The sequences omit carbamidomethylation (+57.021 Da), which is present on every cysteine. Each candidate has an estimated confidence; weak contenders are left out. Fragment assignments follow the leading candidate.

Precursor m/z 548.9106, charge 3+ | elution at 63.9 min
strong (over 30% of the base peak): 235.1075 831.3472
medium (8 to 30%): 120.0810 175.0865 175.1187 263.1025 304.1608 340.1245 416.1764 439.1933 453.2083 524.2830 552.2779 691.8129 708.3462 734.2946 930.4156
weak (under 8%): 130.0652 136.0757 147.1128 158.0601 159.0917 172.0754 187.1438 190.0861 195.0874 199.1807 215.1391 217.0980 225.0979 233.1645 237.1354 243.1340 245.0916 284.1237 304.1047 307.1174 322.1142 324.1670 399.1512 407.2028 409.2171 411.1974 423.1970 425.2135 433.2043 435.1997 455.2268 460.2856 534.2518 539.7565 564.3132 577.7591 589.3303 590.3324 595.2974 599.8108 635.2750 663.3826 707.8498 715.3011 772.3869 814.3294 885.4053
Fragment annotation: F immonium at 120.0810, y1 at 175.1187, int. SH at 225.0979, a2 at 235.1075, int. HV at 237.1354, b2-H2O at 245.0916, b2 at 263.1025, int. PGE at 284.1237, y2 at 304.1608, int. DSH-H2O at 322.1142, int. SHV at 324.1670, int. DSH at 340.1245, int. PGED at 399.1512, y7++ at 416.1764, y3 at 433.2043, int. DSHV at 439.1933, int. IDSH at 453.2083, y10++ at 577.7591, y11++ at 635.2750, y12++ at 691.8129, b6 at 715.3011, y6 at 734.2946, y7 at 831.3472, y8 at 930.4156
Interpretation: DFIDSHVPGEDEER
Match confidence: 0.99
Mods: none
Calculated mass: 1643.7063 Da
Error: +2.2 ppm
Taxon: Homo sapiens
Observed mass: 1643.710 Da
Order not shown by the fragments: D1-F2, S5-H6, G9-D11

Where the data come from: Taxonomy: Homo sapiens. Sample details: material: peripheral blood mononuclear cell nuclear extract; treatment: none (nuclear proteome); extract: nuclear extract, FASP digest; method: label-free, SAX fractionation; fraction: SAX pH 3. MS/MS fragmentation: HCD.